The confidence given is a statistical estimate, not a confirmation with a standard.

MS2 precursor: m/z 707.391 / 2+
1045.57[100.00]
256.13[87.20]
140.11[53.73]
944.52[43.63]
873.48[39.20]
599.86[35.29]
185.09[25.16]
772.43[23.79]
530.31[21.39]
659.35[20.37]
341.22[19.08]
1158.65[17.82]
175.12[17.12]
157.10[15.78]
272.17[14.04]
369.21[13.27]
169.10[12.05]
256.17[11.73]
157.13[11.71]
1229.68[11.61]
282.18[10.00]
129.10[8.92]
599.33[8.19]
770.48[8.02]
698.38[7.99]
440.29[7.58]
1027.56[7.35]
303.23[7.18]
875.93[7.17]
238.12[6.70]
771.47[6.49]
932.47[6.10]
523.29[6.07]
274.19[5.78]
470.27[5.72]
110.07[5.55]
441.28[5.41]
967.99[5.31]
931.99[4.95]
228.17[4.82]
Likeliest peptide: SPAITATLEGK(prop)NR
P(correct): 0.90
Close rivals: -
Modifications: propionylation on K11
Molecular formula: C60H104N18O21
Calculated monoisotopic mass: 1412.7623 Da
Protein: NEDD8-activating enzyme E1 catalytic subunit (UBA3, Q8TBC4)
Protein positions: 399-411
Organism: Homo sapiens
Observed mass: 1412.767 Da
Order taken from the database: S1-P2, G10-N12
Fragment ions: 157.10 [a(2)]; 169.10 [internal PA]; 175.12 [y(1)]; 185.09 [b(2)]; 238.12 [b(3)-H2O]; 256.13 [b(3)]; 282.18 [internal PAI]; 341.22 [a(4)]; 369.21 [b(4)]; 470.27 [b(5)]; 523.29 [y(9)++]; 530.31 [y(4)]; 659.35 [y(5)]; 698.38 [p-H2O++]; 772.43 [y(6)]; 873.48 [y(7)]; 944.52 [y(8)]; 1027.56 [y(9)-H2O]; 1045.57 [y(9)]; 1158.65 [y(10)]; 1229.68 [y(11)]

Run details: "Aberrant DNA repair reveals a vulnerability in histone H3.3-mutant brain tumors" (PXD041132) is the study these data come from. Species: Homo sapiens. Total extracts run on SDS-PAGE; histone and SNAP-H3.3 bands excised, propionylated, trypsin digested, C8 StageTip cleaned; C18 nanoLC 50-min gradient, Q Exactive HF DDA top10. Sample conditions: strain: U2OS; material: cells (histone gel bands from total extract). The protein sample was treated with trypsin for digestion. Run on Q Exactive HF, fragmented with HCD.